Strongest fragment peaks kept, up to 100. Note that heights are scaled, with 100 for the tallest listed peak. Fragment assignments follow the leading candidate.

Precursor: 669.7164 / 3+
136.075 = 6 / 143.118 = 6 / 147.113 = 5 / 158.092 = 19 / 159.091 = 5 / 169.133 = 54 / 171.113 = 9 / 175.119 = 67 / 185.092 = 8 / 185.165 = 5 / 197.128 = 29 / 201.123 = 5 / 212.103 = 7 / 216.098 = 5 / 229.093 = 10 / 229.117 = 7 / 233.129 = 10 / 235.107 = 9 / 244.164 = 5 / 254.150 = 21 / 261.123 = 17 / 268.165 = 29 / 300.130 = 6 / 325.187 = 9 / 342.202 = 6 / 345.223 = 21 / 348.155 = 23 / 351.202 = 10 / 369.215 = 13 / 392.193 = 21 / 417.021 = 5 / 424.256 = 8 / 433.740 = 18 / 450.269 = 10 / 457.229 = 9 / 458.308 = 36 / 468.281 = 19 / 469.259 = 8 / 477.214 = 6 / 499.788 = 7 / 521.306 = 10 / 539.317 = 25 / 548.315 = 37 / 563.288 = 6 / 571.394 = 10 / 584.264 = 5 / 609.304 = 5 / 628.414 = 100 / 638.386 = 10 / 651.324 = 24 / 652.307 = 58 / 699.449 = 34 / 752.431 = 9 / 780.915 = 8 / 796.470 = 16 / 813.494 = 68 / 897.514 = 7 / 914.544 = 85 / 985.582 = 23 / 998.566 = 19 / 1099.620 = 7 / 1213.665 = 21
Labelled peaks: 175.119 -> y1; 345.223 -> y3; 458.308 -> y4; 571.394 -> y5; 628.414 -> y6; 699.449 -> y7; 813.494 -> y8; 914.544 -> y9; 985.582 -> y10; 1099.620 -> y11; 1213.665 -> y12; 254.150 -> b3; 424.256 -> b5; 158.092 -> y1-NH3; 796.470 -> y8-NH3; 897.514 -> y9-NH3; 143.118 -> internal VA-CO; 169.133 -> internal VP-CO; 171.113 -> internal VA; 197.128 -> internal VP; 201.123 -> internal TV; 216.098 -> internal TN; 229.093 -> internal NN; 268.165 -> internal PVA; 300.130 -> internal NNA; 369.215 -> internal PVAT; 468.281 -> internal PVATV; 539.317 -> internal PVATVA
Best hit: GVPVATVAVNNATNAGLLAVR
Probability: 99%
Formula: C87H151N27O27 | Monoisotopic mass: 2006.1273 Da | Mass error: +0.0 ppm | Cleavages seen: 13 of 20 | From protein: phosphoribosylaminoimidazole carboxylase (KK1_007170, A0A151U5B8) | Protein positions: 583-603 | Protein's organism: Cajanus cajan | Residues the ladder does not order: G1-P3, V4-A5, T6-V9, A19-V20

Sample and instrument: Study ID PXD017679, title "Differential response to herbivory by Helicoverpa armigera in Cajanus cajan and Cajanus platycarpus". The sample under study is from Cajanus cajan. Conditions of this sample: material: leaf. Digestion enzyme: trypsin. Data were collected on Q Exactive HF.